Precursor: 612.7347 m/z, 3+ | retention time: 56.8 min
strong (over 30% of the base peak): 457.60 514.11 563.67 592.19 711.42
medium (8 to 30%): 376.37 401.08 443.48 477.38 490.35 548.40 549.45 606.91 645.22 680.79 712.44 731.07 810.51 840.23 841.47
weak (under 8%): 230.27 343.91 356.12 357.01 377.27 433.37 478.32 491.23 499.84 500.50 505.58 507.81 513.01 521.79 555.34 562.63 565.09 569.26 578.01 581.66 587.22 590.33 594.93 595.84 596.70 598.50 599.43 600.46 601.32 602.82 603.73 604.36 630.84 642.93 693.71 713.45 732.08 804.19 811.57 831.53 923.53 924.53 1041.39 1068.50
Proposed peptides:
#1 (tmt)-K(tmt)VNIIVYATK(tmt) (confidence 99%)
Molecular formula: C78[13C]12H153N16[15N]3O20; Theoretical neutral mass: 1835.1853 Da; Precursor mass error: -1.6 ppm; Cleavages seen: 7 of 9; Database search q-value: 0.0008; From protein: Proliferation marker protein Ki-67 (Mki67, E9PVX6); Residues: 945-954; Order not shown by the fragments: K1-N3
Peaks accounted for:
376.37	y1+
477.38	y2+
548.40	y3+
711.42	y4+
810.51	y5+
923.53	y6+
401.08	b3++
457.60	b4++
514.11	b5++
563.67	b6++
645.22	b7++
680.79	b8++
731.07	b9++
606.91	prec-H2O+++
377.27	y1+ 13C
478.32	y2+ 13C
549.45	y3+ 13C
712.44	y4+ 13C
811.57	y5+ 13C
924.53	y6+ 13C

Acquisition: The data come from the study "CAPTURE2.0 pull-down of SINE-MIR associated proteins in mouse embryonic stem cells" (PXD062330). The origin of the sample is Mus musculus. Conditions of this sample: strain: embryonic stem cells; material: cells; extract: CAPTURE2.0 biotin pull-down (biotinylated dCas9 with MIR-targeting sgRNAs). Proteolysis was carried out with trypsin. Data were collected with CID fragmentation on Orbitrap Eclipse. Fragment m/z values are accurate only to about 0.5.